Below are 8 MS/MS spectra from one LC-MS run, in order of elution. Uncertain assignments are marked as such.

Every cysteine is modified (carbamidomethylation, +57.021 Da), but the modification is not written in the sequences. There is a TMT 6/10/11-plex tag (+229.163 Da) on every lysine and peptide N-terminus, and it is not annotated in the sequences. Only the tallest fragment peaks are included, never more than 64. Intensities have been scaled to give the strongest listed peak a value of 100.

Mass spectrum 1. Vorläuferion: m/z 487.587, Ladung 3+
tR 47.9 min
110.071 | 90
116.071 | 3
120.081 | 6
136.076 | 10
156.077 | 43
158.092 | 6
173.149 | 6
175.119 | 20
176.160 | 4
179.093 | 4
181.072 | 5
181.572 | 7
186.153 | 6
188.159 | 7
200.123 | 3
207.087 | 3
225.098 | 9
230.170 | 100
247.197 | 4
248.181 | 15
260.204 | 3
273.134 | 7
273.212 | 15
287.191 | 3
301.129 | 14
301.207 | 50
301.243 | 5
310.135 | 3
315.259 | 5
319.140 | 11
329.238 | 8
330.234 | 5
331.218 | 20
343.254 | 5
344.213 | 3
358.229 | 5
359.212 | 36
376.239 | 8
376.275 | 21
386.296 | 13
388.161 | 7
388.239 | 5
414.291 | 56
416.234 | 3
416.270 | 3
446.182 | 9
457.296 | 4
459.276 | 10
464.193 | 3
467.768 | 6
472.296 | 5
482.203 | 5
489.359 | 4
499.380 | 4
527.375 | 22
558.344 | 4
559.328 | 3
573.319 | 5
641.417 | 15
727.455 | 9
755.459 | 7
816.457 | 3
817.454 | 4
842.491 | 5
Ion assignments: -
Peptide candidates: not identified
Measured neutral mass: 1459.739 Da

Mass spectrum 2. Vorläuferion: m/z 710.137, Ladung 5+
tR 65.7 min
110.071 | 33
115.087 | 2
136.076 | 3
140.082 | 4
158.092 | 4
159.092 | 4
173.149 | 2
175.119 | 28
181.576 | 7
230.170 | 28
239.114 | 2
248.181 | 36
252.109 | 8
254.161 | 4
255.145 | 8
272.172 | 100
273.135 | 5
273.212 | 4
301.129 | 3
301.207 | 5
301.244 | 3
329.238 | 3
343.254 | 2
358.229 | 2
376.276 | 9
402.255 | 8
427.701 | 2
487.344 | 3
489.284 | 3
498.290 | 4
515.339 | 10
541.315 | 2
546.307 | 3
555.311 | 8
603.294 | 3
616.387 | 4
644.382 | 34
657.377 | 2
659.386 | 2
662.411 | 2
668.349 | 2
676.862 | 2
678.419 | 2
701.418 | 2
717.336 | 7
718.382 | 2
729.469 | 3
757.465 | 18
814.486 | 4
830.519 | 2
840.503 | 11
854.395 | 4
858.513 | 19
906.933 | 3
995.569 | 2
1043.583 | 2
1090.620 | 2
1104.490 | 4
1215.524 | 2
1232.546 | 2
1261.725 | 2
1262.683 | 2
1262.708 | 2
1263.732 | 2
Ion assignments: -
Peptide candidates: unidentified
Measured neutral mass: 3545.649 Da

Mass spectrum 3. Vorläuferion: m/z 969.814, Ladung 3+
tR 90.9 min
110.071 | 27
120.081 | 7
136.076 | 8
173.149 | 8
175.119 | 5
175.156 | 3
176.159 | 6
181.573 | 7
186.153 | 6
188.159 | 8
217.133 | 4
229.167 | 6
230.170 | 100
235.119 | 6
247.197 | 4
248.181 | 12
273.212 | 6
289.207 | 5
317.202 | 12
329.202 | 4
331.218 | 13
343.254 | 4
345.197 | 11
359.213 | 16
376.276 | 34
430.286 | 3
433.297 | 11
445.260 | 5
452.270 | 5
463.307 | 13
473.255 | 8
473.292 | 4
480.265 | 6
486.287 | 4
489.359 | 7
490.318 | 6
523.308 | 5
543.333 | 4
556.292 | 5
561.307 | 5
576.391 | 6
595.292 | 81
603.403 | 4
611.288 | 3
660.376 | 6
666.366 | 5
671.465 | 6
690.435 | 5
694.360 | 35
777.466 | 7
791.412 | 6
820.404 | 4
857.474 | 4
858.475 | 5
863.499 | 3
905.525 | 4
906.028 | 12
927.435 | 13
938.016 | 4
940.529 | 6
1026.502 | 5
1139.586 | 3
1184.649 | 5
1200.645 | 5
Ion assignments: -
Peptide candidates: unidentified
Measured neutral mass: 2906.420 Da

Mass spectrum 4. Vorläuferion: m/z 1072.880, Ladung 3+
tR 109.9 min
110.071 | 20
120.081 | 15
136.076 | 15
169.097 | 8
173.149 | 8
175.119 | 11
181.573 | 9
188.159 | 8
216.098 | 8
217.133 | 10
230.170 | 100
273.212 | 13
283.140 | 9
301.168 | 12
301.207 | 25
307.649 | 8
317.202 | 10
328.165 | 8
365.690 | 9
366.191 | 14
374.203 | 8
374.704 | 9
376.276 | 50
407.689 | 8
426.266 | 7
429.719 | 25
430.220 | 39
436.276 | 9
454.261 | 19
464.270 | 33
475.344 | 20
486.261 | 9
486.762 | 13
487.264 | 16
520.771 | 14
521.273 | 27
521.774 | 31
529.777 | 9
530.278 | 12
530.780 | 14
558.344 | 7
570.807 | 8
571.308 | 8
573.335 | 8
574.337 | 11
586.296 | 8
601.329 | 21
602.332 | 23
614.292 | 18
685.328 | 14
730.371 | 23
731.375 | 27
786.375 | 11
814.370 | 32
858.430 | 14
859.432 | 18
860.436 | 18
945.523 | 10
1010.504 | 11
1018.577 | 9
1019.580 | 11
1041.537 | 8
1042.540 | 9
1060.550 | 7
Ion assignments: -
Peptide candidates: no confident match
Measured neutral mass: 3215.618 Da

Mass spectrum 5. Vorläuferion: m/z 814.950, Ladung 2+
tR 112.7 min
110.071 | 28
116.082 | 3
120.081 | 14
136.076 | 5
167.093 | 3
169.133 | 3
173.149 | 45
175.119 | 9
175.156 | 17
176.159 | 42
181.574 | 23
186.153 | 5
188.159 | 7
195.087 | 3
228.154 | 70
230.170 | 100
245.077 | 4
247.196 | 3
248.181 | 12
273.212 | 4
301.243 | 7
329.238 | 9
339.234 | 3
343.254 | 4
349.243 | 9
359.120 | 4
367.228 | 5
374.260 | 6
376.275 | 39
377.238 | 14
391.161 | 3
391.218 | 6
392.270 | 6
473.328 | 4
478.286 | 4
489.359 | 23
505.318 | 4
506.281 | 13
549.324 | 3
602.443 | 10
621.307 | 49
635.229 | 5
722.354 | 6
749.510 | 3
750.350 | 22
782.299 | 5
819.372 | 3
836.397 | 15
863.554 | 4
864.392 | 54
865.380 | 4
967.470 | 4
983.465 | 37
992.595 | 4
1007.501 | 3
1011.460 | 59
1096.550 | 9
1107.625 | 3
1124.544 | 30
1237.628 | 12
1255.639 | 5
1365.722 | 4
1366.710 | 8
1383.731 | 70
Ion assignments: -
Peptide candidates: none found
Measured neutral mass: 1627.885 Da

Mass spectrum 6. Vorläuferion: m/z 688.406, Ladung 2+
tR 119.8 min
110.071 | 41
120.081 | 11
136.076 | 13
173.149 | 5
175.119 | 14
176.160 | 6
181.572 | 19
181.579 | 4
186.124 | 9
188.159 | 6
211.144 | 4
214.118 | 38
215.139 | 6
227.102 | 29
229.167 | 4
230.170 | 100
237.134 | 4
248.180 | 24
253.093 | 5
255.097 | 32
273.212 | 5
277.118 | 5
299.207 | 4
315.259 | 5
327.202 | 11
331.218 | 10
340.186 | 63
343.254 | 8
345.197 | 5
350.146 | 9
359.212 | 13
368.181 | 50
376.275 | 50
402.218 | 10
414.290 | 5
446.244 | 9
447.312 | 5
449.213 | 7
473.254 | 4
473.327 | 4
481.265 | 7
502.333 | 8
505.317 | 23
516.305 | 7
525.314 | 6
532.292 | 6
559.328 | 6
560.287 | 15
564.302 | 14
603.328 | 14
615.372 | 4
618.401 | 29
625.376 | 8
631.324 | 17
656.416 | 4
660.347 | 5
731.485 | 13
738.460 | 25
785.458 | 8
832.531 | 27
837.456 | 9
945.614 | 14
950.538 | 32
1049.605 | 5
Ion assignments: -
Peptide candidates: no confident match
Measured neutral mass: 1374.797 Da

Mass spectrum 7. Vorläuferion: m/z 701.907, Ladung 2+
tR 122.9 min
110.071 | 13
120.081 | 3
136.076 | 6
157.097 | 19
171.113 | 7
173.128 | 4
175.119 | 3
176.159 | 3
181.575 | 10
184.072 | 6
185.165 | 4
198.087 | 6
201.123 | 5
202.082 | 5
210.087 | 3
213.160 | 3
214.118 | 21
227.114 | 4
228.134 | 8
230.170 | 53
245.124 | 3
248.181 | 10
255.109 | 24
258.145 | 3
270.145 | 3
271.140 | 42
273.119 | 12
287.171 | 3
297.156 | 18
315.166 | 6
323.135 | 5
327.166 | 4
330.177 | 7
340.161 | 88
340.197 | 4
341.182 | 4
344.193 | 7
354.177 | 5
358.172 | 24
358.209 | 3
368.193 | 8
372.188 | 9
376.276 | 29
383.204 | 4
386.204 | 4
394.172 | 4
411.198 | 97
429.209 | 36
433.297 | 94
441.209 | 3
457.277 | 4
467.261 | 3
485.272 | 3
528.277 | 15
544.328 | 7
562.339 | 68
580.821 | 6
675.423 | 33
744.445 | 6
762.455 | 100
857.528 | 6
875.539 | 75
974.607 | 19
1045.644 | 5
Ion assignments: -
Peptide candidates: none found
Measured neutral mass: 1401.799 Da

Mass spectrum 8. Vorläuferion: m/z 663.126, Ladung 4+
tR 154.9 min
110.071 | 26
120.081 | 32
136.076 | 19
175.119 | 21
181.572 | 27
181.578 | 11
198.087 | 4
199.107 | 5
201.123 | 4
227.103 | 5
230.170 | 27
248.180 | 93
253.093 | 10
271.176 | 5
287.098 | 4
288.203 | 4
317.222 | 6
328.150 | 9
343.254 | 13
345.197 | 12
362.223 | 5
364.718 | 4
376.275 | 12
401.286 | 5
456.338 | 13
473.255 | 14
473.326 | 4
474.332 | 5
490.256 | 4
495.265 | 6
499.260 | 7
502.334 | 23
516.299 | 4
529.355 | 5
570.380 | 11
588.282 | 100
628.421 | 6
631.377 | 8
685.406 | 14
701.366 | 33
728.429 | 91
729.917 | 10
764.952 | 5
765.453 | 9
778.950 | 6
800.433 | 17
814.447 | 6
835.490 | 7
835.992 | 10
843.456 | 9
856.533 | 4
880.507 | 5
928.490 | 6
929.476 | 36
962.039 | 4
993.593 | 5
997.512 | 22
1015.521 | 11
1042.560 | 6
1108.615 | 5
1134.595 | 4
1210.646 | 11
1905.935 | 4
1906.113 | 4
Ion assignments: -
Peptide candidates: not identified
Measured neutral mass: 2648.475 Da

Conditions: Derived from Mus musculus. Conditions of this sample: strain: C57BL/6J background; material: hippocampus; time: postnatal day 20; extract: total proteome (phospho-enrichment flow-through), high-pH reversed-phase fraction; tmt mix: 5 control and 5 Ndr1/2 double knockout hippocampi; fraction: high-pH fraction 4. Proteins were subjected to digestion with trypsin. The mass spectrometer used was Orbitrap Eclipse, with HCD as the fragmentation method.